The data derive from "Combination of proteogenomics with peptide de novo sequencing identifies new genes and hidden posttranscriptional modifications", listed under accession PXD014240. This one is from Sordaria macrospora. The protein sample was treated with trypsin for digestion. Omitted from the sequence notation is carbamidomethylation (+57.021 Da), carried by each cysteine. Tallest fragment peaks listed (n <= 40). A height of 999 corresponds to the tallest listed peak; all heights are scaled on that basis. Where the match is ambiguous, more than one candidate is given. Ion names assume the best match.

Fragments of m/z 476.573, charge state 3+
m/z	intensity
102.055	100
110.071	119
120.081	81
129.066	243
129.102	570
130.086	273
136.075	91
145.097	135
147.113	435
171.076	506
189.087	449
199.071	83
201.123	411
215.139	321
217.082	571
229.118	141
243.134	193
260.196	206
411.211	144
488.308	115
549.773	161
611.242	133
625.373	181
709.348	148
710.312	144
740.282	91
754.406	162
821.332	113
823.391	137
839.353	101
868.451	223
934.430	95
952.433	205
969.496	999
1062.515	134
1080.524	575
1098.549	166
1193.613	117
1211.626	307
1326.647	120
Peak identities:
102.055,immonium E
110.071,immonium H
129.102,y1-H2O
130.086,y1-NH3
147.113,y1
189.087,a2
199.071,b2-H2O
201.123,DL-CO internal
215.139,LE-CO internal
217.082,b2
229.118,DL internal
243.134,LE internal
260.196,y2
488.308,y4
549.773,y9++
625.373,y5
754.406,y6
868.451,y7
969.496,y8
1080.524,y9-H2O
1098.549,y9
1193.613,y10-H2O
1211.626,y10
1326.647,y11
Candidates:
#1 TDLETNEHEVLK: 99%
Mods: none | Molecular formula: C60H98N16O24 | Calculated mass: 1426.6940 Da | Share of listed intensity explained: 74% | Backbone bonds with an ion: 10 of 11 | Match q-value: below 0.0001 | Protein match: Nucleoporin POM152 (SMACR_03501, A0A8S8ZKJ1) | Species: Sordaria macrospora | Neutral mass: 1426.697 Da | Order not shown by the fragments: E9-V10